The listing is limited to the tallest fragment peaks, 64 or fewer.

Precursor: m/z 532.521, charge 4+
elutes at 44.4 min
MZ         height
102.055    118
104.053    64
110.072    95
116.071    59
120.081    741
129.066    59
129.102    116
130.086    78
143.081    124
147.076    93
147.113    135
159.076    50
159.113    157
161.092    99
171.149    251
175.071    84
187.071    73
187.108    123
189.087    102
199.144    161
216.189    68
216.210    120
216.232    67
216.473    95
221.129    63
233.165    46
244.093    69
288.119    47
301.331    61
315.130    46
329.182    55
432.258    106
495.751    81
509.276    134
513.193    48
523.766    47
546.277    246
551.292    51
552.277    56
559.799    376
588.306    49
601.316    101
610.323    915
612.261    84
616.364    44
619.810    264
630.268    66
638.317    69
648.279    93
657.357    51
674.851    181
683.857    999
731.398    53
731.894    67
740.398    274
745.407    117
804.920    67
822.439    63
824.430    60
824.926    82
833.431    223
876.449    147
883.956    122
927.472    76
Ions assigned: 147.113 [y1]; 432.258 [y3]; 509.276 [y8^2]; 559.799 [y9^2]; 610.323 [y10^2]; 683.857 [y11^2]; 740.398 [y12^2]; 804.920 [y13^2]; 833.431 [y14^2]; 883.956 [y15^2]; 927.472 [y16^2]; 187.108 [b2]; 648.279 [b7]; 129.102 [y1-18]; 130.086 [y1-17]; 601.316 [y10-18^2]; 674.851 [y11-18^2]; 731.398 [y12-18^2]; 824.430 [y14-18^2]; 630.268 [b7-18]; 159.113 [a2]; 147.076 [int. SS-28]; 159.076 [int. TG]; 161.092 [int. ST-28]; 175.071 [int. SS]; 187.071 [int. GE]; 189.087 [int. ST]; 288.119 [int. TGE]; 102.055 [E immonium]; 120.081 [F immonium]; 731.894 [y12-18^2 13C]; 824.926 [y14-18^2 13C]
Hits:
* VSSSTGEIFTTSNRIDREK (prob. 99%)
Elemental formula: C88H147N27O34; Share of listed intensity explained: 67%; Bond coverage: 12 of 18; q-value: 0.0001; Protein: Protocadherin 9 (Pcdh9, F8VPK8); Location: 78-96; Taxon: Mus musculus; Neutral mass: 2126.055 Da; Residues the ladder does not order: V1-S2, S12-D16, R17-E18

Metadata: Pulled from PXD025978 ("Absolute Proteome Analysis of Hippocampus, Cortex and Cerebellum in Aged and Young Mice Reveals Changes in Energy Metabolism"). Material from Mus musculus was analysed. The sample: strain: C57BL/10J; extract: SDS lysate, MED FASP LysC and trypsin digest. The proteins underwent trypsin digestion. Spectra from Q Exactive HF, fragmentation method HCD.